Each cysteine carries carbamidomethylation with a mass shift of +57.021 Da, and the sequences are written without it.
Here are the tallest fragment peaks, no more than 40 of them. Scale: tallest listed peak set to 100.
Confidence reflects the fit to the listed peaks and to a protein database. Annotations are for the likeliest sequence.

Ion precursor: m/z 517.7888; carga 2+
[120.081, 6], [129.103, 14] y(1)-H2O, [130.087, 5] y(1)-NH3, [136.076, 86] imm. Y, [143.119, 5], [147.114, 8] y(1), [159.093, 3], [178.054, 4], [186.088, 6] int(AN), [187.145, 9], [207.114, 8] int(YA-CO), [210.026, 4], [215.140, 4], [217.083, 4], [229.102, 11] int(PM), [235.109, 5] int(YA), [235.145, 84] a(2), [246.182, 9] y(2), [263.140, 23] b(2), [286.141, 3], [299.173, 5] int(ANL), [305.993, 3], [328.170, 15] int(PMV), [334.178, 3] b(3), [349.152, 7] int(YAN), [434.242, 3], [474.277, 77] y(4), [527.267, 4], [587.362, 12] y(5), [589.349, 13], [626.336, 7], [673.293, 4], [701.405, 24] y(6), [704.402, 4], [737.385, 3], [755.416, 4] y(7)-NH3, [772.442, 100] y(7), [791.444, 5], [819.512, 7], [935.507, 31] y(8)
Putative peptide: VYANLPMVK
Conf.: 99%
Elemental formula: C48H79N11O12S
Calculated monoisotopic mass: 1033.5630 Da
Mass error: +0.0 ppm
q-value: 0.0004
Organism: Kuenenia stuttgartiensis
Observed mass: 1033.563 Da
Stretches of unproven order: P6-M7

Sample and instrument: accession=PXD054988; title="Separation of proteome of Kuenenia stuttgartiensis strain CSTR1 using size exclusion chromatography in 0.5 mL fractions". Sample from Candidatus Kuenenia stuttgartensis. Sample conditions: run type: fraction series; strain: CSTR1; material: cell extract; extract: size exclusion fraction F4 (0.5 mL); fraction: F4. Proteins were cut into peptides with trypsin. Measured on Orbitrap Fusion (HCD).